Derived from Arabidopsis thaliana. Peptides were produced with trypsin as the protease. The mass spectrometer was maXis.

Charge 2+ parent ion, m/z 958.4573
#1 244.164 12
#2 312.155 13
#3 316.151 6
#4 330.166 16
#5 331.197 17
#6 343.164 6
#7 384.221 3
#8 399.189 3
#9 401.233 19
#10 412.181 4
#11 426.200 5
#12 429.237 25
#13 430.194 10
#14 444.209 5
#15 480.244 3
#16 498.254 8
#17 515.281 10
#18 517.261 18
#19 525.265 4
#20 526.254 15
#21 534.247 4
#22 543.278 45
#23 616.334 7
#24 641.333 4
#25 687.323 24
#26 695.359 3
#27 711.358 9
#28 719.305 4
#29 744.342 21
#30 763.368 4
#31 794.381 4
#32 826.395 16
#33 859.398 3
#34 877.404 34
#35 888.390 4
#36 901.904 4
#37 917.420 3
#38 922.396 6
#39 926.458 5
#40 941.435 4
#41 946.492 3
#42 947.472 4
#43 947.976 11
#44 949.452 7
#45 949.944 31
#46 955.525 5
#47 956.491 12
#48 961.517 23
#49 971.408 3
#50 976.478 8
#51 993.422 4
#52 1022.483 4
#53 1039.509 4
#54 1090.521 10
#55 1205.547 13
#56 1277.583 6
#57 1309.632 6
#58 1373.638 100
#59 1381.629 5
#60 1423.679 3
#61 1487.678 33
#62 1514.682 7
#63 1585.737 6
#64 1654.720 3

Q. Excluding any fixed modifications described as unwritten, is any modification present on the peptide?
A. Yes. Modification entry: oxidation on M12.

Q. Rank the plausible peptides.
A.
#1 ISEVNPADNVNM[Oxidation]VDASPK - very strong, 99%

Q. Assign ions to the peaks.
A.
y2+ 244.16
y3+ 331.20
y5+ 517.26
y6+ 616.33
y7+ 763.37
y8+ 877.40
y9+ 976.48
y10+ 1090.52
y11+ 1205.55
y13+ 1373.64
y13++ 687.32
y14+ 1487.68
y14++ 744.34
b3+ 330.17
b4+ 429.24
b5+ 543.28
b8+ 826.40
b10+ 1039.51
b14+ 1514.68
y4-H2O+ 384.22
y8-H2O+ 859.40
y13-CH4SO+ 1309.63
y14-CH4SO+ 1423.68
b3-H2O+ 312.16
b5-H2O+ 525.27
b5-NH3+ 526.25
b10-NH3+ 1022.48
b13-H2O+ 1381.63
b16-H2O+ 1654.72
a5+ 515.28
precursor-CH4SO++ 926.46
precursor-H2O++ 949.45
precursor-NH3++ 949.94
internal SEV 316.15
internal EVN 343.16
internal SEVN 430.19

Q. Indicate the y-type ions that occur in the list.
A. y2, y3, y5, y6, y7, y8, y9, y10, y11, y13 and y14.

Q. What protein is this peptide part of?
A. EMB2765 (AXX17_At2g35650, A0A178VV92), residues 821 to 838 (other genes whose proteins hold it: 4).

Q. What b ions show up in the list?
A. b3, b4, b5, b8, b10 and b14.